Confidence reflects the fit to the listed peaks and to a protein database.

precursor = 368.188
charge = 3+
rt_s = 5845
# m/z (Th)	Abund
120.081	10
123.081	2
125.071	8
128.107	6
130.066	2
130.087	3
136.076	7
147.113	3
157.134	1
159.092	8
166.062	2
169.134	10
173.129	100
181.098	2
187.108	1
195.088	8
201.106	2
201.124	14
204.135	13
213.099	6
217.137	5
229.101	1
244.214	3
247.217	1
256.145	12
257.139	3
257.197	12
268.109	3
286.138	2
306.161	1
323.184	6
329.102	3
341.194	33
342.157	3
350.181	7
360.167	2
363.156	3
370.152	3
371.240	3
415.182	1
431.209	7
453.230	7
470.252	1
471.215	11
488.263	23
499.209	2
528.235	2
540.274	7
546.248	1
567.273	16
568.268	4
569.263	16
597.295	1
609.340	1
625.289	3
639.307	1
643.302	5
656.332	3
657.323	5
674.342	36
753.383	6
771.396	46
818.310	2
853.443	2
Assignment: SLMPWFHGK
Posterior probability: 0.99
PTMs: none | Elemental formula: C53H75N13O11S | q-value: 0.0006 | Observed mass: 1101.542 Da | Residues the ladder does not order: S1-L2
Explained peaks: 173.129 = a2, 771.396 = y6, 674.342 = y5, 341.194 = y3, 488.263 = y4, 201.124 = b2, 204.135 = y2, 471.215 = internal WFH, 120.081 = imm. F, 159.092 = imm. W, 195.088 = internal HG, 431.209 = internal PWF, 323.184 = y3-H2O, 568.268 = internal PWFH, 130.087 = y1-NH3, 342.157 = internal FHG, 147.113 = y1, 625.289 = internal PWFHG, 201.106 = internal MP-CO, 528.235 = internal WFHG, 187.108 = y2-NH3, 415.182 = internal MPW, 470.252 = y4-H2O, 229.101 = internal MP

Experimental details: Origin (species): Homo sapiens. Recorded for this sample: material: lung tumor tissue; clinical group: non-small cell lung carcinoma; extract: MHC class I immunoprecipitation (W6/32), eluted peptides. Undigested sample; no protease applied. The experiment used orbitrap as its mass spectrometer.